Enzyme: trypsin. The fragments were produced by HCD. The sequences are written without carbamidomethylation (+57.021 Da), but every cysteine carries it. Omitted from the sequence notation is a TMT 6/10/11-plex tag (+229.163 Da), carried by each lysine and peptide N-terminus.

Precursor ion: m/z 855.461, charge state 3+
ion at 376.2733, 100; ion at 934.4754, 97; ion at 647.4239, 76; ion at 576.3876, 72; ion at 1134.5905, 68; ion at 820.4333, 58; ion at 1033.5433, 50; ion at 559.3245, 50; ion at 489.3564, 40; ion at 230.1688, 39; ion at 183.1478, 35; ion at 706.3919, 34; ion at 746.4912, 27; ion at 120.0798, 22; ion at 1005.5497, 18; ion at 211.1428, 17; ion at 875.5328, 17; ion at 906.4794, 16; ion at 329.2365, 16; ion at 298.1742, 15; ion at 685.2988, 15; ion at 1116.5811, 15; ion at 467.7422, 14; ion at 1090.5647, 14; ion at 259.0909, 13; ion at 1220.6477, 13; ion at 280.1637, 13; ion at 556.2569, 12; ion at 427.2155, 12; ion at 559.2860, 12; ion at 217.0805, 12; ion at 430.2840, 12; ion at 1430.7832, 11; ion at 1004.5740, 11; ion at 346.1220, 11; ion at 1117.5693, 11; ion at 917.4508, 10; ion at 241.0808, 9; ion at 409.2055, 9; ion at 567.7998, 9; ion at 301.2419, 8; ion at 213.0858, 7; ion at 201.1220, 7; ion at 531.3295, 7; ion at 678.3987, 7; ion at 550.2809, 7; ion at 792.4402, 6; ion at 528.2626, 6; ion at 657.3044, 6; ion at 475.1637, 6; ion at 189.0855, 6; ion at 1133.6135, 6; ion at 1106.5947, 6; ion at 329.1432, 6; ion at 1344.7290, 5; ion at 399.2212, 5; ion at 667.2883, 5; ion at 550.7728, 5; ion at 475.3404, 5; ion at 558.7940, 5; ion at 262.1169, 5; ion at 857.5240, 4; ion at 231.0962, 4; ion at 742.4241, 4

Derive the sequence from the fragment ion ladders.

The 3+ precursor at m/z 855.461 corresponds to a neutral mass of 2563.361 Da.

Here is the y series, read from the C-terminus and starting from water plus a proton (19.018):
y1 376.2733: +357.2555 = K(+229.16)
y2 489.3564: +113.0831 = L/I
y3 576.3876: +87.0312 = S
y4 647.4239: +71.0363 = A
y5 746.4912: +99.0673 = V
y6 875.5328: +129.0416 = E
y7 1004.5740: +129.0412 = E
y8 1133.6135: +129.0395 = E
y9 1220.6477: +87.0342 = S
y11 1430.7832: +210.1355 = a gap that fits L/I + P (order open)
The gap from the last y ion to the whole peptide (MH+) is 1133.59, which corresponds to an unassigned stretch

b series read N-terminus first; origin at a proton (1.007):
b1 329.2365: +328.2292 = V with the terminal +229.16
b2 430.2840: +101.0475 = T
b3 559.3245: +129.0405 = E
b4 706.3919: +147.0674 = F
b5 820.4333: +114.0414 = N
b6 934.4754: +114.0421 = N
b7 1033.5433: +99.0679 = V
b8 1134.5905: +101.0472 = T
b10 1344.7290: +210.1385 = a gap that fits L/I + P (order open)

Combined: VTEFNNVT[gap 210.1385]SEEEVASLK. These steps give only the mass of each gap. L is written for L/I.

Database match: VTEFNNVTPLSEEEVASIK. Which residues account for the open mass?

The gap of 210.1385 is PL, calculated 210.137.
Total: 2563.379 Da calculated, 2563.361 Da from the precursor.

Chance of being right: 0.99
Labelled peaks: y1+ 376.2733, b6+ 934.4754, y4+ 647.4239, y3+ 576.3876, b8+ 1134.5905, b5+ 820.4333, b7+ 1033.5433, b3+ 559.3245, y2+ 489.3564, whole tag 230.1688, int PL-CO 183.1478, b4+ 706.3919, y5+ 746.4912, imm. F 120.0798, a7+ 1005.5497, int PL 211.1428, y6+ 875.5328, a6+ 906.4794, b1+ 329.2365, int VTP 298.1742, int PLSEEE 685.2988, b8-H2O+ 1116.5811, int EE 259.0909, y9+ 1220.6477, int VTP-H2O 280.1637, int PLSEE 556.2569, int PLSE 427.2155, int SE 217.0805, b2+ 430.2840, y11+ 1430.7832, y7+ 1004.5740, int SEE 346.1220, b8-NH3+ 1117.5693, b6-NH3+ 917.4508, int EE-H2O 241.0808, a1+ 301.2419, int TE-H2O 213.0858, int VT 201.1220, a3+ 531.3295, a4+ 678.3987, a5+ 792.4402, int SEEE 475.1637, int SE-CO 189.0855, y8+ 1133.6135, a8+ 1106.5947, b10+ 1344.7290, int TPLS 399.2212, y8-NH3++ 558.7940, int FN 262.1169, y6-H2O+ 857.5240, int TE 231.0962